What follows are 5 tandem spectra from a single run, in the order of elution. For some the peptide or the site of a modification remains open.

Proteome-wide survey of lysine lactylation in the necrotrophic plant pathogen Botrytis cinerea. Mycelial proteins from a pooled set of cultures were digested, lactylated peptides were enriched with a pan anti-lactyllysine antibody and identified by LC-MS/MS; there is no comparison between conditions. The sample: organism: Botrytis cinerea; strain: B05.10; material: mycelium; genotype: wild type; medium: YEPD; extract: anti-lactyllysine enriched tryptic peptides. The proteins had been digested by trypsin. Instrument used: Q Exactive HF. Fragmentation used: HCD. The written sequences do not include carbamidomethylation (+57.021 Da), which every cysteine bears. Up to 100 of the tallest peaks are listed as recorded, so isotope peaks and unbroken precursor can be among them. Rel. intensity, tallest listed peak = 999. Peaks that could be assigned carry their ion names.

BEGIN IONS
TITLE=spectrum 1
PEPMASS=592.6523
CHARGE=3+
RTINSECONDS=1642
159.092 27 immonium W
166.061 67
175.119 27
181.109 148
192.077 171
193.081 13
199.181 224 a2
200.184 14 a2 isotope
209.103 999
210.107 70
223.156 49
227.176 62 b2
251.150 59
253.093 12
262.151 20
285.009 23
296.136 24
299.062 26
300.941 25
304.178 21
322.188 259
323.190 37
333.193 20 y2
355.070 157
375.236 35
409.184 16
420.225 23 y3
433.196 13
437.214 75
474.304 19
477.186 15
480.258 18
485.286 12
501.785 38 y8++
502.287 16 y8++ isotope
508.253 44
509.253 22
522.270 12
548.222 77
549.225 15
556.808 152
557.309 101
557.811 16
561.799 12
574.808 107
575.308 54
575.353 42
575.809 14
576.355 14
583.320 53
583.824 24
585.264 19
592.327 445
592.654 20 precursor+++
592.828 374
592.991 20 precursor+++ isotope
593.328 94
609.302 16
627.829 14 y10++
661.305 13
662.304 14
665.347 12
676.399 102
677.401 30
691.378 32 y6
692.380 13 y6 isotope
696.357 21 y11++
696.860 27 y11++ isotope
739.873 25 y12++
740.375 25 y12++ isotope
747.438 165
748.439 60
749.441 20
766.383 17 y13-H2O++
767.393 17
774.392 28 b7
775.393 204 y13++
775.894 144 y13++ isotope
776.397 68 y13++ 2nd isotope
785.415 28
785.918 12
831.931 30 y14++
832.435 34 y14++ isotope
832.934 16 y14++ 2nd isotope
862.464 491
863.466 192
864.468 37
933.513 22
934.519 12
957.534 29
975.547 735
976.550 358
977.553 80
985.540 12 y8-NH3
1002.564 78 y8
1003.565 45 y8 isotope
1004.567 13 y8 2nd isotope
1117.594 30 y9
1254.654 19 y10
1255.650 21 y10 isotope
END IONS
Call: IIASHHDPK(hib)GTLSWK
ID confidence: 0.85
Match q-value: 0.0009

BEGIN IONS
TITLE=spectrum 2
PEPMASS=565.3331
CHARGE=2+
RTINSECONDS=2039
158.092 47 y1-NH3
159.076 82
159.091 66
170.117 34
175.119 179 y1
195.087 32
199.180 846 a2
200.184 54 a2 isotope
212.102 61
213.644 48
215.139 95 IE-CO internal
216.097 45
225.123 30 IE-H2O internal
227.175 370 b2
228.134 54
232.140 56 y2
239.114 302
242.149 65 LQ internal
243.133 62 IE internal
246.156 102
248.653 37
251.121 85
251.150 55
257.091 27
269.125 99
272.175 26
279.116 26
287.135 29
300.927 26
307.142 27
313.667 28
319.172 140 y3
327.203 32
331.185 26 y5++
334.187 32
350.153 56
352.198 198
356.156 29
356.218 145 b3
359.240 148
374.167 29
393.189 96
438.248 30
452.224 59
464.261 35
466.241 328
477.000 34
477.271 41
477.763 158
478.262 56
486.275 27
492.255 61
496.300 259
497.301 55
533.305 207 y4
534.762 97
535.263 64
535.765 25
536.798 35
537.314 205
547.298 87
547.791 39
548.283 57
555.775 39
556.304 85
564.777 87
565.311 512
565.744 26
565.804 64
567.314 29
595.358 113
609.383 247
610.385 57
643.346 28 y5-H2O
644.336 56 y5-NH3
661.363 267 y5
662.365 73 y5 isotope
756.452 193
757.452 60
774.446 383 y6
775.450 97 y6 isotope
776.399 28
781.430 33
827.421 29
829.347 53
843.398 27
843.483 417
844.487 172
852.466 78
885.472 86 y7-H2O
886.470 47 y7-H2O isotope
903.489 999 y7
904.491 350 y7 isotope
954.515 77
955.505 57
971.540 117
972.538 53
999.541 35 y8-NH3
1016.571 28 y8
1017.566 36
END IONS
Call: LIELQK(hib)SGR
ID confidence: 0.90
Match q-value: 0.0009

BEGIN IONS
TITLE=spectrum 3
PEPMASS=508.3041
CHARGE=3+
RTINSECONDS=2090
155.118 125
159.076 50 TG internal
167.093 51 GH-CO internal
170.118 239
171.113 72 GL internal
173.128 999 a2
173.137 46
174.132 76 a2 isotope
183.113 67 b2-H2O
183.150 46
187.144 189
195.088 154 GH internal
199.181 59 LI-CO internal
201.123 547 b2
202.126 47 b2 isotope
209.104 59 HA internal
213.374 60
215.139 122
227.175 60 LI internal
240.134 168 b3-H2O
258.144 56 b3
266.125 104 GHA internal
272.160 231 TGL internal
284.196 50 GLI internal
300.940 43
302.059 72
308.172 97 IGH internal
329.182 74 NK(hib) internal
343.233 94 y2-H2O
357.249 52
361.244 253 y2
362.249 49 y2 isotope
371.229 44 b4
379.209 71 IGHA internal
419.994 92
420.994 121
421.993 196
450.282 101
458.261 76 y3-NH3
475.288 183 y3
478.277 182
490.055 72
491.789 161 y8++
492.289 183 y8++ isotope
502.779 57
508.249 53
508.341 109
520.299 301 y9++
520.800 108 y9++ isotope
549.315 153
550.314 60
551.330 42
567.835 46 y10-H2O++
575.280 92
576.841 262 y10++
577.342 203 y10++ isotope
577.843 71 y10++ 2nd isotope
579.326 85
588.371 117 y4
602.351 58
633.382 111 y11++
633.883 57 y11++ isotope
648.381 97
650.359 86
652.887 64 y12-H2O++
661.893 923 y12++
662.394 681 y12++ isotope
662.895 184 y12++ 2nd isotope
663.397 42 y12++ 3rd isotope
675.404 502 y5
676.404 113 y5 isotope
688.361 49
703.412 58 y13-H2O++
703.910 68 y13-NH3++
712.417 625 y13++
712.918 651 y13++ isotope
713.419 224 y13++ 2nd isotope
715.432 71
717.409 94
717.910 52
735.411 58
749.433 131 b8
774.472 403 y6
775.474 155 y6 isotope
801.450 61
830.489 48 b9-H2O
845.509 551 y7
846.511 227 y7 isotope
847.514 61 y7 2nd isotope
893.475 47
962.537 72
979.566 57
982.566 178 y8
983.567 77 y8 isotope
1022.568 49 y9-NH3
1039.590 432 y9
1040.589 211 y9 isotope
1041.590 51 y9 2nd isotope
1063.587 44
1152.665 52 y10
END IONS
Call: VTGLIGHAVSLNK(hib)K
ID confidence: 0.90
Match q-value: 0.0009

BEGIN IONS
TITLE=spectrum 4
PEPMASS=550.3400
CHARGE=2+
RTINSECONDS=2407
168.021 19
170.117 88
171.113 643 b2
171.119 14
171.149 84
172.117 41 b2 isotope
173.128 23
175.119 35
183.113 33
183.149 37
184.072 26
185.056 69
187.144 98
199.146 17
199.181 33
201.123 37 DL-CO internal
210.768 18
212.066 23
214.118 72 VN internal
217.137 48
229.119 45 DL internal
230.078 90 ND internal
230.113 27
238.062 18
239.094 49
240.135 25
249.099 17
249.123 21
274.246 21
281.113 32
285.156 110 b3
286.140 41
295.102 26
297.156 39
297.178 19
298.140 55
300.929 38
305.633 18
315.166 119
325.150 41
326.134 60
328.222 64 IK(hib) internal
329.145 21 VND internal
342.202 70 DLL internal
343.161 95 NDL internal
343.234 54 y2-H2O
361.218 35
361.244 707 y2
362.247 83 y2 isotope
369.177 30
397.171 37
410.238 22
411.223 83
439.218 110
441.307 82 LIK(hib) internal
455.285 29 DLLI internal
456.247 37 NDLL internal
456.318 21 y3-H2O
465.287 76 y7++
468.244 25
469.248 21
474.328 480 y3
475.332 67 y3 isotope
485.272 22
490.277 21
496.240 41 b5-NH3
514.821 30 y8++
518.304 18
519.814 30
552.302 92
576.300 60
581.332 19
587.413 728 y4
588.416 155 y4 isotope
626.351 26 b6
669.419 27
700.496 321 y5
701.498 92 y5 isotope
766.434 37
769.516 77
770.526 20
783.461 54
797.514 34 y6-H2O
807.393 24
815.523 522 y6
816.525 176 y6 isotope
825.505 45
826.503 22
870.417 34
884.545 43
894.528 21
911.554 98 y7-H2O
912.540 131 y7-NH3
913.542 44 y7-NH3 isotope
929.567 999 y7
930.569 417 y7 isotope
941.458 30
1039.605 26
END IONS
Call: AVNDLLIK(hib)K
ID confidence: 0.80
Alternative assignments: AVNDLLIKK(hib), 0.10

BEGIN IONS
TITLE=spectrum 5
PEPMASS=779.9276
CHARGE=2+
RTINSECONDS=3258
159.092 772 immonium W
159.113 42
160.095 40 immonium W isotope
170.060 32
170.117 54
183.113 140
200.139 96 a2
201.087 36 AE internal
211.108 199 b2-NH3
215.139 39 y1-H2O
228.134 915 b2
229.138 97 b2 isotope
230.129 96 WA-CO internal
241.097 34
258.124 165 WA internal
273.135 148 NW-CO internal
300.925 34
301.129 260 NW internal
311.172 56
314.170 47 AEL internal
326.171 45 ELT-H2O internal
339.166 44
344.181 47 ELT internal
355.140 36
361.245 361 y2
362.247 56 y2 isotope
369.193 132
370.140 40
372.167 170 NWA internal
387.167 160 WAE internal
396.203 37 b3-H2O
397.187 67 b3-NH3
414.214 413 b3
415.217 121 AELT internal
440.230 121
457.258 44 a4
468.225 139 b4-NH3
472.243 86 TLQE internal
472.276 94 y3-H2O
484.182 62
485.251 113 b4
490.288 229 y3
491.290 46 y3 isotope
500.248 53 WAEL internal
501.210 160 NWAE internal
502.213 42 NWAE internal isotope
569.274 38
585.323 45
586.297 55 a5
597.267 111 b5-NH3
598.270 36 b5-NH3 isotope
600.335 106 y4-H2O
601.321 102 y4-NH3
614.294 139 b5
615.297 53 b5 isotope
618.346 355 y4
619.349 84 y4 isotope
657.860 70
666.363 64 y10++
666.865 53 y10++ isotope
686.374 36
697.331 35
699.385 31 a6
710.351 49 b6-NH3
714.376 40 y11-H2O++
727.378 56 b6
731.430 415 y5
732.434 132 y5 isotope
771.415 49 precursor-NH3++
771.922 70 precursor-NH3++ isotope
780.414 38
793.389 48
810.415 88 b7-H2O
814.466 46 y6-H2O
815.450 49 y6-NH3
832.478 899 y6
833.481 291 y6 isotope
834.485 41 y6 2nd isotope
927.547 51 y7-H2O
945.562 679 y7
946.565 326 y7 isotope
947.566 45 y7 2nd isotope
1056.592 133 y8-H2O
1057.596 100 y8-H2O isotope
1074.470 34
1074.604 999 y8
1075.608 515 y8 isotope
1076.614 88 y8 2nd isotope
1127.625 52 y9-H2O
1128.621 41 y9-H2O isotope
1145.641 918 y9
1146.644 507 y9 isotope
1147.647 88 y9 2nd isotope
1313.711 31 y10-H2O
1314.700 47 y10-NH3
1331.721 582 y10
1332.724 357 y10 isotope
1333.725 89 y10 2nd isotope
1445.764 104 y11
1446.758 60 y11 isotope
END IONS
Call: INWAELTLQEKK(hib)
ID confidence: 0.60
Alternative assignments: INWAELTLQEK(hib)K, 0.30